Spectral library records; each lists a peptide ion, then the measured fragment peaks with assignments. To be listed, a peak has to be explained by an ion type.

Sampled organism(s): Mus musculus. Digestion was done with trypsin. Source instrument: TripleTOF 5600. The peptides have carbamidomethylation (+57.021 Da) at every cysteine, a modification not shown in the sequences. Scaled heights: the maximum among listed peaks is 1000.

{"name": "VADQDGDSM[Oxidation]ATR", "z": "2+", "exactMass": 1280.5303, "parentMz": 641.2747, "productMz": [171.114, 175.118, 276.163, 286.141, 347.208, 397.165, 414.203, 517.277, 529.229, 556.224, 581.273, 591.744, 689.319, 753.319, 868.342, 932.410, 996.397, 1093.441, 1111.434, 1118.474], "i": [248, 311, 187, 497, 141, 203, 125, 374, 248, 435, 762, 186, 621, 1000, 876, 204, 248, 125, 497, 186], "ion": ["b2", "y1", "y2", "b3", "y3", "b4-NH3", "b4", "y5-CH4SO", "b5", "y10²⁺", "y5", "y11²⁺", "y7-CH4SO", "y7", "y8", "y9-CH4SO", "y9", "y10-H2O", "y10", "y11-CH4SO"]}
Conf.: high

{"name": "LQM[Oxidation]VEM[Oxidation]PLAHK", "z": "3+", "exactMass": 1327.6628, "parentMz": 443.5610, "productMz": [130.084, 242.148, 284.170, 355.204, 376.154, 389.185, 488.257, 565.343, 841.439, 940.508], "i": [208, 417, 222, 275, 208, 312, 326, 1000, 118, 104], "ion": ["y1-NH3", "b2", "y2", "y3", "int. M[Oxidation]VE", "b3", "b4", "y5", "y7", "y8"]}
Conf.: high